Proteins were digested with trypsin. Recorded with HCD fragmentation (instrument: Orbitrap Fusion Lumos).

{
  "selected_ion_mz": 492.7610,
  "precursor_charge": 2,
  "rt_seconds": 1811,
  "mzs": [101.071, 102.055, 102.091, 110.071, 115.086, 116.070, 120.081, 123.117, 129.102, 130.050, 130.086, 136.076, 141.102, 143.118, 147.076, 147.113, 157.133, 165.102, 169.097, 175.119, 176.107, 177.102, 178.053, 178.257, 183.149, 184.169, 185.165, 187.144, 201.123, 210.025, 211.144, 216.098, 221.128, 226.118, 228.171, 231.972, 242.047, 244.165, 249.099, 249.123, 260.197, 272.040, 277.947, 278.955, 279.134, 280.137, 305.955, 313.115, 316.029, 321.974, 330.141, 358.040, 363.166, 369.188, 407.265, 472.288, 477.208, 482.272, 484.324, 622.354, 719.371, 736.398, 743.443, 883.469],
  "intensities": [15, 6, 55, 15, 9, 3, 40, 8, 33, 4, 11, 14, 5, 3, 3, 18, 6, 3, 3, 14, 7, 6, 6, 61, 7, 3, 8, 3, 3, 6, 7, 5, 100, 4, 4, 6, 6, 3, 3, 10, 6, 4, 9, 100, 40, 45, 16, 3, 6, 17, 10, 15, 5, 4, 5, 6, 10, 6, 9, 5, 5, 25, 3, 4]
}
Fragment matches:
221.128: a2
120.081: Imm-F
129.102: y1-H2O
736.398: y6
147.113: y1
101.071: Imm-Q
130.086: y1-NH3
330.141: int NSQ
477.208: int FNSQ
249.123: b2
260.197: y2
622.354: y5
719.371: y6-NH3
407.265: y3
363.166: b3
883.469: y7
Putative peptide: TFNSQFIK, probability 99%
Monoisotopic mass: 983.5076 Da; Explained intensity: 34%; Bonds covered: 6 of 7; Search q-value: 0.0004; Observed mass: 983.507 Da